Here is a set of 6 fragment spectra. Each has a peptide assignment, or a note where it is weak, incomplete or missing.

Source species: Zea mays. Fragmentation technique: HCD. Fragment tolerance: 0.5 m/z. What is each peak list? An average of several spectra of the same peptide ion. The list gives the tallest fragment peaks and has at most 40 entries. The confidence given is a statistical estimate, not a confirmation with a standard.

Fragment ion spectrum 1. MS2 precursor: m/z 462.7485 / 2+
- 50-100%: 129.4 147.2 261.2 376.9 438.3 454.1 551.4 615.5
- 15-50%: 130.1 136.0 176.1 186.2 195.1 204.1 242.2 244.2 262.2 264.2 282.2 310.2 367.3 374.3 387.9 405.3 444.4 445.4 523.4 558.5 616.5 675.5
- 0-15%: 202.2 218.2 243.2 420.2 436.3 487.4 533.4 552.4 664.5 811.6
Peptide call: N[Deamidated]GHGAIIGGK 99%
Modifications: deamidation on N1
Peak labels: 147.2 = y_1, 186.2 = y_2-H2O, 204.1 = y_2, 244.2 = y_3-NH3 or y_5++, 261.2 = y_3, 282.2 = a_3, 310.2 = b_3, 367.3 = b_4, 374.3 = y_4, 376.9 = y_8++, 405.3 = y_9++, 420.2 = b_5-H2O, 438.3 = b_5, 454.1 = p-H2O++, 487.4 = y_5, 533.4 = b_6-H2O, 551.4 = b_6, 552.4 = b_6 isotope, 558.5 = y_6, 615.5 = y_7, 616.5 = y_7 isotope, 664.5 = b_7

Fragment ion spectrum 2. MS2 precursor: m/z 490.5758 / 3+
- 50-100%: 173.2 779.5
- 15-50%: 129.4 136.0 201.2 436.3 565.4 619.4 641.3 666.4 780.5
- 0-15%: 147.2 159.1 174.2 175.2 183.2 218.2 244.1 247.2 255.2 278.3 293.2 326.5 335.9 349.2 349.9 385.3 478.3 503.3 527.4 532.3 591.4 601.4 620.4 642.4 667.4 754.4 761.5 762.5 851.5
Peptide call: LRDM[Oxidation]SPLYEMAK 99%
Modifications: oxidation on M4
Peak labels: 147.2 = y_1, 175.2 = y_3++, 201.2 = y_2-NH3, 218.2 = y_2, 349.2 = y_3, 349.9 = b_6-H2O++, 385.3 = b_3, 478.3 = y_4, 532.3 = b_4, 619.4 = b_5, 620.4 = b_5 isotope, 641.3 = y_5, 642.4 = y_5 isotope, 754.4 = y_6, 851.5 = y_7

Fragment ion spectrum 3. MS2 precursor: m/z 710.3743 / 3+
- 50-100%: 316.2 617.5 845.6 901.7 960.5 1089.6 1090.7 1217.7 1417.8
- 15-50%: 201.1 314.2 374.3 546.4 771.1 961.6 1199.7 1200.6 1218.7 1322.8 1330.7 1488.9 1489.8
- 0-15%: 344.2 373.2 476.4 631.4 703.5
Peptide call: LVDAEIASLQEDLDAATARK 99%
Modifications: none
Peak labels: 374.3 = y_3, 546.4 = y_5, 617.5 = y_6, 845.6 = y_8, 901.7 = y_17++, 960.5 = y_9, 961.6 = y_9 isotope, 1089.6 = y_10, 1090.7 = y_10 isotope, 1199.7 = y_11-H2O, 1200.6 = y_11-NH3, 1217.7 = y_11, 1218.7 = y_11 isotope, 1330.7 = y_12, 1417.8 = y_13, 1488.9 = y_14, 1489.8 = y_14 isotope

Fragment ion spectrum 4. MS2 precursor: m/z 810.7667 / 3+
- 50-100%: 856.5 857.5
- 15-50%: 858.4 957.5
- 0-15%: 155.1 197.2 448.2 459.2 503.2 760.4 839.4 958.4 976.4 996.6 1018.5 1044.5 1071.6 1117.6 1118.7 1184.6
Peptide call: LGAFYEFFSLANLTPPLQFVR 60%
Peak labels: 839.4 = y_7-NH3, 856.5 = y_7, 857.5 = y_7 isotope, 957.5 = y_8, 958.4 = y_8 isotope, 996.6 = b_18-H2O++, 1044.5 = b_9-H2O, 1184.6 = y_10

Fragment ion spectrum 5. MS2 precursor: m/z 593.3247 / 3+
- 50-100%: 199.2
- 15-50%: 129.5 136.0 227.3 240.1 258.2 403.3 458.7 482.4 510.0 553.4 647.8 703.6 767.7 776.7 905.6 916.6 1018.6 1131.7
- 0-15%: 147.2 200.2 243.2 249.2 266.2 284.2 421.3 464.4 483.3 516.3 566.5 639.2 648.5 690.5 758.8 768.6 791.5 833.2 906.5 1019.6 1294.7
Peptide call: LIEQYLLNTHAPTHK 99%
Modifications: none
Peak labels: 136.0 = Imm-Y, 147.2 = y_1, 199.2 = a_2, 227.3 = b_2, 266.2 = y_2-H2O, 284.2 = y_2, 464.4 = y_4-H2O, 482.4 = y_4, 483.3 = y_4 isotope, 510.0 = y_9++, 553.4 = y_5, 566.5 = y_10++, 647.8 = y_11++, 690.5 = y_6, 767.7 = y_13-H2O++, 776.7 = y_13++, 791.5 = y_7, 833.2 = y_14++, 905.6 = y_8, 906.5 = y_8 isotope, 1018.6 = y_9, 1019.6 = y_9 isotope, 1131.7 = y_10, 1294.7 = y_11

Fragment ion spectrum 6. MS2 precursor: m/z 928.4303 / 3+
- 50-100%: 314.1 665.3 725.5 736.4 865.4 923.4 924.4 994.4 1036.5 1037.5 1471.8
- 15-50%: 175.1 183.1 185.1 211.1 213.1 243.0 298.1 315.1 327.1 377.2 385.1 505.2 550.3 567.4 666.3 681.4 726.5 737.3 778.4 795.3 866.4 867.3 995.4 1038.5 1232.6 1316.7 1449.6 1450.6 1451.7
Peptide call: NSVWGHLELPLSPDN[Deamidated]EESIC[Carbamidomethyl]QAMR 60%; else N[Deamidated]SVWGHLELPLSPDNEESIC[Carbamidomethyl]QAMR 40%
The site of the modification is ambiguous.
Peak labels (best match): 175.1 = y_1, 377.2 = y_3, 505.2 = y_4, 567.4 = b_10++, 665.3 = y_5, 666.3 = y_5 isotope, 681.4 = b_6, 778.4 = y_6, 865.4 = y_7, 866.4 = y_7 isotope, 923.4 = b_8, 994.4 = y_8, 1036.5 = b_9, 1316.7 = b_12-NH3